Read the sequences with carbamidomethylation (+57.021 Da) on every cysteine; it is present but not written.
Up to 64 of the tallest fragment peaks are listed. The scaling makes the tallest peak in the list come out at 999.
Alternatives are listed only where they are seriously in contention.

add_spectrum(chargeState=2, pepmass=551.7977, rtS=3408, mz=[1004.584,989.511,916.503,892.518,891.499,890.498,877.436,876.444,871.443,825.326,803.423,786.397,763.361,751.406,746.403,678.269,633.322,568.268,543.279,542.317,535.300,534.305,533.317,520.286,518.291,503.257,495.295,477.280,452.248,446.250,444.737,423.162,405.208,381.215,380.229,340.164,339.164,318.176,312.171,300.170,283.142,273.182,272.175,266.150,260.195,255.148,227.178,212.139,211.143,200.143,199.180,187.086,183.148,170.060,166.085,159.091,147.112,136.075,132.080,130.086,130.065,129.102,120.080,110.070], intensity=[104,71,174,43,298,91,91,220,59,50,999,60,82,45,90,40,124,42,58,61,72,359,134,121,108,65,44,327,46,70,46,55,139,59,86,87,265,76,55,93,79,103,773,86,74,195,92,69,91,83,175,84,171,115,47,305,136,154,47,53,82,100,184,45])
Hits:
1. WIGLDLSNGK, 99%
Share of listed intensity explained: 39%; Backbone bonds with an ion: 8 of 9; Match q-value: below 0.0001; Protein match: T-complex protein 1 subunit alpha (TCP1, P17987); Neutral mass: 1101.581 Da; Order not fixed by the main ion series: N8-G9
Fragment matches:
147.11	y1
318.18	y3
405.21	y4
518.29	y5
633.32	y6
746.40	y7
803.42	y8
916.50	y9
300.17	b2
129.10	y1-H2O
130.09	y1-NH3
786.40	y8-NH3
272.18	a2
543.28	precursor-NH3 2+
159.09	imm(W)

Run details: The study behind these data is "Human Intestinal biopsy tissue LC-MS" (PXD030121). Species: Homo sapiens. The sample: material: colon biopsy tissue; clinical group: severe ulcerative colitis; treatment: none (no infliximab history). Protease used: trypsin. Mass spectrometer Orbitrap Exploris 480, fragmentation HCD.